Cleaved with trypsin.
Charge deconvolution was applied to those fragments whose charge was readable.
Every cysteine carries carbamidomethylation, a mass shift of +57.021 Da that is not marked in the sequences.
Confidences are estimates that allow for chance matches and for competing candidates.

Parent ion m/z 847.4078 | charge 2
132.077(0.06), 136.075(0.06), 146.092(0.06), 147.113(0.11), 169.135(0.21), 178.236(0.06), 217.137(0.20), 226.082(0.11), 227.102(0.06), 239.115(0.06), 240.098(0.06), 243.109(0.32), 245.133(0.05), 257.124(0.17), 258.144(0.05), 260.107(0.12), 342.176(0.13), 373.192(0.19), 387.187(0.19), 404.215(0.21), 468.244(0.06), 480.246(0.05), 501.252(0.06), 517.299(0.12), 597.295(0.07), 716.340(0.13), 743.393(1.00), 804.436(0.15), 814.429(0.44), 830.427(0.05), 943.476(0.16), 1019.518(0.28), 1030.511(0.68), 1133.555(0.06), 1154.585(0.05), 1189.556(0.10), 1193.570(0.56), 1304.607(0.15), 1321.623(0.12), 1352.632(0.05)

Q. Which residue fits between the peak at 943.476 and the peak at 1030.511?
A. The difference is 87.035, which corresponds to serine (S), residue mass 87.032.

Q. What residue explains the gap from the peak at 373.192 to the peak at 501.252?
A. The gap amounts to 128.060; the matching residue is glutamine (Q) at residue mass 128.059.

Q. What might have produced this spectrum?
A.
* LMQQYSEAPEIQEK (confidence 0.99)

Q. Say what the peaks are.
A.
136.08 → imm. Y
147.11 → y1
217.14 → a2
227.10 → internal PE
245.13 → b2
257.12 → internal QQ
258.14 → y2-18
260.11 → internal MQ
373.19 → b3
387.19 → y3-17
404.22 → y3
468.24 → internal PEIQ
501.25 → b4
517.30 → y4
597.30 → y10^2
716.34 → y12-18^2
743.39 → y6
814.43 → y7
943.48 → y8
1030.51 → y9
1193.57 → y10
1304.61 → y11-17
1321.62 → y11